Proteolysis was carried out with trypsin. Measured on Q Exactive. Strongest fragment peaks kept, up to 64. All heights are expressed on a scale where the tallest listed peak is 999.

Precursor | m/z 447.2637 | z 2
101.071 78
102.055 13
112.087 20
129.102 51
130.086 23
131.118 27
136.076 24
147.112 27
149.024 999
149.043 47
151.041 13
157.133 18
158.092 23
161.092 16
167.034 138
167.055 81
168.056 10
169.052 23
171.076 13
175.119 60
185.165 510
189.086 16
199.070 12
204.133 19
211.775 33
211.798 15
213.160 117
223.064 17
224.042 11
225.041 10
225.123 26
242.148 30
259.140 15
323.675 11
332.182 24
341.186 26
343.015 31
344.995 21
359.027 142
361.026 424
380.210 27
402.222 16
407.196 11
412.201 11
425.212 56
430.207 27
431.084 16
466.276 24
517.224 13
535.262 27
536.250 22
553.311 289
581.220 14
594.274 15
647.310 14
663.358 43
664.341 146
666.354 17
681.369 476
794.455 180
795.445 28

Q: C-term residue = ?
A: It is lysine (K).

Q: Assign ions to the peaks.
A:
immonium Q: 101.071
immonium R-NH3: 112.087
y1-H2O: 129.102
y1-NH3: 130.086
immonium Y: 136.076
y1: 147.112
a2: 185.165
b2: 213.160
internal LQ: 242.148
y5-H2O(2+): 332.182
y5(2+): 341.186
y3: 466.276
internal QSYR: 535.262
y4: 553.311
y5-H2O: 663.358
y5-NH3: 664.341
y5: 681.369
y6: 794.455

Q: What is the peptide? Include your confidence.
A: VLQSYRK
Confidence: secure, 99%
Other contenders: none

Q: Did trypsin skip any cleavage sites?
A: The enzyme failed to cut after R6, giving a count of 1.

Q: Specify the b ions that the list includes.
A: b2.

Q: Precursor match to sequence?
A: Calculation gives m/z 447.2638, hence an error of -0.2 ppm.